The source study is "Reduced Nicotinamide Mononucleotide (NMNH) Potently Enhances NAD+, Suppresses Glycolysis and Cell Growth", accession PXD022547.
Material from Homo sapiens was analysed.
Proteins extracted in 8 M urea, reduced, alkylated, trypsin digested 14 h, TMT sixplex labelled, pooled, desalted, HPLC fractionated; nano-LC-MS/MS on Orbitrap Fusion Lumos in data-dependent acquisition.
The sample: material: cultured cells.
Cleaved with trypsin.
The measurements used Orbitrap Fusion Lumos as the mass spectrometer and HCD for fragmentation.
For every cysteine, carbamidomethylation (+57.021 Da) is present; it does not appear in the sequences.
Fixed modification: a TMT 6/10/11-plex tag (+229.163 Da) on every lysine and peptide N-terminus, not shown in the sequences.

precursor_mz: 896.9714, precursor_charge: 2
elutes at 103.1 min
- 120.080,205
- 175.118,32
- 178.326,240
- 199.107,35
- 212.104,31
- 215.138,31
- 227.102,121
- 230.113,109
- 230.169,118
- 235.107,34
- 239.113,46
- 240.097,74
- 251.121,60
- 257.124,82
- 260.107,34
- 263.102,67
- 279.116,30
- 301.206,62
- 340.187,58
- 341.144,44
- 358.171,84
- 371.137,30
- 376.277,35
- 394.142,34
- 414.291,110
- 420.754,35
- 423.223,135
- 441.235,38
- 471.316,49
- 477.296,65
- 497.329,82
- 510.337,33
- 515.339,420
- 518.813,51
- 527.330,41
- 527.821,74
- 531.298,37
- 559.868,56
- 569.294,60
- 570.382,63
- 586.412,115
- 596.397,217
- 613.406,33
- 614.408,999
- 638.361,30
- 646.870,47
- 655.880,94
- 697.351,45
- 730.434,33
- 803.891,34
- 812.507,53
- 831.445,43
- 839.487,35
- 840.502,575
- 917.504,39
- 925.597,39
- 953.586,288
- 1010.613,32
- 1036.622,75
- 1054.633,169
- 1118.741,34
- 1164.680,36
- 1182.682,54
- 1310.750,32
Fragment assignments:
301.206 b1 +A
414.291 b2 +L
515.339 b3 +T
614.408 b4 +V
840.502 b6 +PE
953.586 b7 +L
1054.633 b8 +T
1182.682 b9 +Q
1310.750 b10 +Q
497.329 b3-H2O
596.397 b4-H2O
1036.622 b8-H2O
1164.680 b9-H2O
586.412 a4
812.507 a6
925.597 a7
199.107 int. PE-CO
212.104 int. TQ-H2O
215.138 int. LT
227.102 int. PE
230.113 int. TQ
235.107 int. FD-CO
251.121 int. MF-CO
257.124 int. QQ
260.107 int. QM
263.102 int. FD
279.116 int. MF
340.187 int. PEL
358.171 int. TQQ
394.142 int. MFD
441.235 int. PELT
569.294 int. PELTQ
697.351 int. PELTQQ
120.080 immonium F
230.169 tag ion
Plausible peptides:
1. ALTVPELTQQMFDA	0.99
Modified residues: only the fixed ones
Elemental formula: C77[13C]4H130N17[15N]O25S
Calculated monoisotopic mass: 1791.9280 Da
Matched intensity: 74%
Cleavages seen: 9 of 13
Order taken from the database: P5-E6, M11-A14